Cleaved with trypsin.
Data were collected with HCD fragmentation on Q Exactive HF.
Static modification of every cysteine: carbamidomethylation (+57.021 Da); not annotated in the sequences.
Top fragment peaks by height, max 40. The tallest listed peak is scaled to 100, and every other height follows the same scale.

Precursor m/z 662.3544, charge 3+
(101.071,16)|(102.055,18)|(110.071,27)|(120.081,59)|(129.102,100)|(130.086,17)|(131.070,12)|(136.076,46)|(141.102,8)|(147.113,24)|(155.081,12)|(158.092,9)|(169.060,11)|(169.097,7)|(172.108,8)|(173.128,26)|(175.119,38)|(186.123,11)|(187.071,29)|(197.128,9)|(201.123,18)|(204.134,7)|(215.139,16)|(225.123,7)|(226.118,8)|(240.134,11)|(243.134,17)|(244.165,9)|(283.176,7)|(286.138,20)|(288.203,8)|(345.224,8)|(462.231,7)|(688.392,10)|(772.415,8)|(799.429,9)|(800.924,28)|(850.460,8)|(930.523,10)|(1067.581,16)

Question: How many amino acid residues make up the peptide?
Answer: 17 residues in total.

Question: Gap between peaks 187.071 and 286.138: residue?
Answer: Delta = 99.067; match: valine (V) (residue mass 99.068).

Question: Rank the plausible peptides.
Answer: EGVVGPELHHK[+114.0317]LLSAER
Confidence: 90%

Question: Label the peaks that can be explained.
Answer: y1 175.12, b2 187.07, y13(2+) 800.92, imm(H) 110.07, b3 286.14, a1 102.06, y8 1067.58, b2-H2O 169.06, y6 688.39, y7 930.52, y1-NH3 158.09, y14(2+) 850.46, y12(2+) 772.42, y4 462.23

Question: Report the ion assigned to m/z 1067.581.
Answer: The peak at m/z 1067.581 is assigned to y8, which represents the last 8 residues (HKLLSAER), charge 1+.

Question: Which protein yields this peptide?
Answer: Plectin (Plec, Q9QXS1), residues 2900 to 2916.

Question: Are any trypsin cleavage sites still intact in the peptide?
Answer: No missed sites.

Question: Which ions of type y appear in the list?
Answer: y1, y4, y6, y7, y8, y12, y13 and y14.